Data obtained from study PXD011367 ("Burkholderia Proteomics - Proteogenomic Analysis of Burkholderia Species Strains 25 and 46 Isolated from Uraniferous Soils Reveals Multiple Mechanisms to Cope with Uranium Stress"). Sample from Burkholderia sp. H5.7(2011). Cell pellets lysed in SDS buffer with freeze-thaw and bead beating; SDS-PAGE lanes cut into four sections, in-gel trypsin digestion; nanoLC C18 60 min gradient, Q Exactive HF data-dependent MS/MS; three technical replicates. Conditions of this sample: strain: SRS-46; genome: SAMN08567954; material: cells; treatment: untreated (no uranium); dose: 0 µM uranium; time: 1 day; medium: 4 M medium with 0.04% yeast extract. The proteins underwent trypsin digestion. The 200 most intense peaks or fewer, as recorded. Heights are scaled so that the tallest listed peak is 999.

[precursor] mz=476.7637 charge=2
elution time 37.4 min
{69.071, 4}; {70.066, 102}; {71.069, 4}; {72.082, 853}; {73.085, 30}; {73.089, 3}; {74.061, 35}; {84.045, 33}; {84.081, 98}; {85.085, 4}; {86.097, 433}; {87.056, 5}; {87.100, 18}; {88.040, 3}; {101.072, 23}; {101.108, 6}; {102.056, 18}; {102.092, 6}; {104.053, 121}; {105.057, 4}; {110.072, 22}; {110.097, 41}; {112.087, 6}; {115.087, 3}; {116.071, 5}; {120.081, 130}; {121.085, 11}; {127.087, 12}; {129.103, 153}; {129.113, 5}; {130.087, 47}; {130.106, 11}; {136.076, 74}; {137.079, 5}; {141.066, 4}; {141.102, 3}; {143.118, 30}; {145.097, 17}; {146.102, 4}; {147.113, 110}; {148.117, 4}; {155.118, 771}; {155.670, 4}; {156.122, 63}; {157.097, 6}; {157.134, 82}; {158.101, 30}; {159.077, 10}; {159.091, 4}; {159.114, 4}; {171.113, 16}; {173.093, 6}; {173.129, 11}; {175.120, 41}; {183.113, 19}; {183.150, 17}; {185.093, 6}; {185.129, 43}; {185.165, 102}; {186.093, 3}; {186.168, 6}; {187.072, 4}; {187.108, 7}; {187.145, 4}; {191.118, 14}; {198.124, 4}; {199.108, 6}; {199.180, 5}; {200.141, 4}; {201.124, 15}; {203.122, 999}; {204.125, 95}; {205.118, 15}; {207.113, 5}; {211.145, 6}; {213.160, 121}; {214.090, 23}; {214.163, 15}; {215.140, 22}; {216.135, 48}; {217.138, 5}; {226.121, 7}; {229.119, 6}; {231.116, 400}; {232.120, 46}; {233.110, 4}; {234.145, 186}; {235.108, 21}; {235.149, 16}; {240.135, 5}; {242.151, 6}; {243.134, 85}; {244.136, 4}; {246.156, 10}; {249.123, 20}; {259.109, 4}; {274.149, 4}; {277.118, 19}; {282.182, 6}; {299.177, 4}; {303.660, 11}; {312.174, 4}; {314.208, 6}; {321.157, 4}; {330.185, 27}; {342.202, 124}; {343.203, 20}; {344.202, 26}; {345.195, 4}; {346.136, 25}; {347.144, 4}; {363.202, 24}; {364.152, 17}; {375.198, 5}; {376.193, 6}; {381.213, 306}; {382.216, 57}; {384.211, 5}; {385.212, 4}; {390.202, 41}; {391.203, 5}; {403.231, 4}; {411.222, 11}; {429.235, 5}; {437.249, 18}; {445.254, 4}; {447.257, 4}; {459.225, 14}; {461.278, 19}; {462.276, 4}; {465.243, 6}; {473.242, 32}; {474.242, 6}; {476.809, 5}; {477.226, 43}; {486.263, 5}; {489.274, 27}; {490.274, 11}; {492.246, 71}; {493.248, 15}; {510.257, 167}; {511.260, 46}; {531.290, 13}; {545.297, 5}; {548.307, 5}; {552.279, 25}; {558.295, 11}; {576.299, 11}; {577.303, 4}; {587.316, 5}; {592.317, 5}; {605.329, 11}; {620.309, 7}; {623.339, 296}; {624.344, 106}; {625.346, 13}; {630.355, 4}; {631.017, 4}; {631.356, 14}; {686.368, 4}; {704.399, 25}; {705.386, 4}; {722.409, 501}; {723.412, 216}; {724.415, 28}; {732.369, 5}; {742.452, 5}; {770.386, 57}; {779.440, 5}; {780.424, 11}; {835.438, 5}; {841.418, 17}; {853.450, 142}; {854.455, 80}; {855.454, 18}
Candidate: VMVLEFSK (confident)
Chemical formula: C44H73N9O12S
Mass error: +3.0 ppm
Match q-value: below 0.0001
Precursor neutral mass: 951.513 Da
Assignments: imm(V) (72.082), imm(V) iso1 (73.085), imm(E-H2O) (84.045), imm(K-NH3) (84.081), imm(K-NH3) iso1 (85.085), imm(L/I) (86.097), imm(L/I) iso1 (87.100), imm(K) (101.108), imm(E) (102.056), imm(M) (104.053), imm(M) iso1 (105.057), imm(F) (120.081), imm(F) iso1 (121.085), y1-H2O (129.103), y1-NH3 (130.087), y1-H2O iso1 (130.106), y1 (147.113), y1 iso1 (148.117), internal-VL-CO (185.165), internal-VL-CO iso1 (186.168), a2 (203.122), a2 iso1 (204.125), internal-FS-CO (207.113), internal-VL (213.160), internal-VL iso1 (214.163), internal-LE-CO (215.140), y2-H2O (216.135), y2-H2O iso1 (217.138), b2 (231.116), b2 iso1 (232.120), y2 (234.145), internal-FS (235.108), y2 iso1 (235.149), internal-LE (243.134), internal-LE iso1 (244.136), internal-EF-CO (249.123), internal-EF-H2O (259.109), internal-EF (277.118), y5-NH3²⁺ (303.660), y5²⁺ (312.174), b3 (330.185), internal-VLE (342.202), internal-VLE iso1 (343.203), internal-MVL (344.202), y3-H2O (363.202), internal-EFS (364.152), y3 (381.213), y3 iso1 (382.216), internal-LEF (390.202), internal-LEF iso1 (391.203), internal-MVLE (473.242), internal-MVLE iso1 (474.242), internal-VLEF (489.274), internal-VLEF iso1 (490.274), y4-H2O (492.246), y4-H2O iso1 (493.248), y4 (510.257), y4 iso1 (511.260), y5-H2O (605.329), y5 (623.339), y5 iso1 (624.344), y5 iso2 (625.346), y6-H2O (704.399), y6-NH3 (705.386), y6 (722.409), y6 iso1 (723.412), y6 iso2 (724.415), y7-H2O (835.438), y7 (853.450), y7 iso1 (854.455), y7 iso2 (855.454)
Apparently also in the isolation window: LAFADVYR (2+, m/z 477.76): y1 (175.120), b2 (185.129), b4 (403.231), y3 (437.249), y4 (552.279), y6 (770.386), y7 (841.418)